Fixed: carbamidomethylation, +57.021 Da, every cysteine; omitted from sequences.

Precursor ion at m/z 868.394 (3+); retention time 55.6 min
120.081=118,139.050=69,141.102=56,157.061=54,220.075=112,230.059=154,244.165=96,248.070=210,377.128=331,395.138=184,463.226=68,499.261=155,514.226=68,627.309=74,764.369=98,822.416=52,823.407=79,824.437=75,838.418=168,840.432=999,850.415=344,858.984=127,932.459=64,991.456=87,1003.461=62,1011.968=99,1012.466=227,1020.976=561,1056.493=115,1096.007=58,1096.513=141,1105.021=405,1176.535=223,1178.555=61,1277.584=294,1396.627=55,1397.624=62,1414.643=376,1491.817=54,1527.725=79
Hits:
  CSFPAPSNSQIHTANSNNNVNSSR	90%
Mods: only the fixed ones
Calculated monoisotopic mass: 2602.1579 Da
Explained intensity: 63%
From protein: Putative RNA-binding protein involved in heterochromatin assembly (NRP1, P32770)
Protein's organism: Saccharomyces cerevisiae
Precursor neutral mass: 2602.160 Da
Labelled peaks:
120.081=118 (F immonium),139.050=69 (n/a),141.102=56 (n/a),157.061=54 (n/a),220.075=112 (a_2),230.059=154 (b_2-H2O),244.165=96 (n/a),248.070=210 (b_2),377.128=331 (b_3-H2O),395.138=184 (b_3),463.226=68 (y_4),499.261=155 (n/a),514.226=68 (internal PSNSQ),627.309=74 (internal PSNSQI),764.369=98 (y_14²⁺),822.416=52 (n/a),823.407=79 (n/a),824.437=75 (n/a),838.418=168 (n/a),840.432=999 (n/a),850.415=344 (n/a),858.984=127 (n/a),932.459=64 (n/a),991.456=87 (y_9),1003.461=62 (n/a),1011.968=99 (y_19-H2O²⁺),1012.466=227 (y_19-NH3²⁺),1020.976=561 (y_19²⁺),1056.493=115 (y_20²⁺),1096.007=58 (y_21-H2O²⁺),1096.513=141 (y_21-NH3²⁺),1105.021=405 (y_21²⁺),1176.535=223 (y_11),1178.555=61 (y_22²⁺),1277.584=294 (y_12),1396.627=55 (y_13-H2O),1397.624=62 (y_13-NH3),1414.643=376 (y_13),1491.817=54 (n/a),1527.725=79 (y_14)

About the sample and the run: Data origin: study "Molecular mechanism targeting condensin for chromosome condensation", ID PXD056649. The biological source of the sample is Saccharomyces cerevisiae. Experimental condition: material: recombinant full-length Sgo1 with condensin holo-complex; treatment: BS3 crosslinking; extract: gel band, GluC then trypsin digest. The protein sample was treated with trypsin for digestion. Instrument for these spectra: Orbitrap Fusion Lumos.